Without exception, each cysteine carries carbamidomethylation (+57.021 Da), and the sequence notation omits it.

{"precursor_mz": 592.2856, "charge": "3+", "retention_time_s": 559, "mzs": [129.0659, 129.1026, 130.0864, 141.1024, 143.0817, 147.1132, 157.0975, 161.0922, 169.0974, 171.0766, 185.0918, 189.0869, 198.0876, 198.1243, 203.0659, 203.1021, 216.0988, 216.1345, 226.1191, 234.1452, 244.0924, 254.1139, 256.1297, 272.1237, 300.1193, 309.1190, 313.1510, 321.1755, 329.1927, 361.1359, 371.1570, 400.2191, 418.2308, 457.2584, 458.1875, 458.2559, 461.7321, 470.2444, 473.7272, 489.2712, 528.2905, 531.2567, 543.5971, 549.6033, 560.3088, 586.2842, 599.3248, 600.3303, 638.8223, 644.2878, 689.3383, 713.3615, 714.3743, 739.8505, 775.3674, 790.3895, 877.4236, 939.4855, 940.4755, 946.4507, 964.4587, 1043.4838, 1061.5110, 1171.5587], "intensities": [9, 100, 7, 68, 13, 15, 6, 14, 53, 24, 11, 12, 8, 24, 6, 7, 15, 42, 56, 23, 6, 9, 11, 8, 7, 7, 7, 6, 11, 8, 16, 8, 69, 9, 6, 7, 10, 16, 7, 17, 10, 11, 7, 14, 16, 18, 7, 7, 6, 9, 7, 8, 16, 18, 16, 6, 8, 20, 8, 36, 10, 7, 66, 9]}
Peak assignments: {"147.1132": "y1 +K", "234.1452": "y2 +S", "946.4507": "y8", "473.7272": "y8++", "1171.5587": "y10 +PQ", "586.2842": "y10++", "189.0869": "b2 +ST", "129.1026": "y1-H2O", "130.0864": "y1-NH3", "216.1345": "y2-H2O", "171.0766": "b2-H2O", "300.1193": "b3-H2O", "161.0922": "a2"}
Match: STEGASAPQPDDKEQSK
Certainty: 90%
PTMs: none
Chemical formula: C71H115N21O32
Theoretical neutral mass: 1773.8017 Da
Mass error: +18.7 ppm
Intensity explained: 29%
Cleavages seen: 5 of 16
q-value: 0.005
From protein: Microtubule associated protein 6 (MAP6, A0ABI7ZTN6)
Protein positions: 414-430
Stretches of unproven order: S1-T2, E3-A7, P8-Q9, P10-Q15

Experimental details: Sample species: Felis catus. Resource study building a PeptideAtlas of the domestic cat proteome from immortalized feline cell lines, several tissues and serum using DDA proteomics. Tissues come from a single healthy cat, acquired as technical replicate runs; the aim is identification coverage, not comparison between groups. The sample: material: brain tissue; health: healthy. The digest was prepared with trypsin. Precursors were fragmented using HCD; instrument: Q Exactive HF.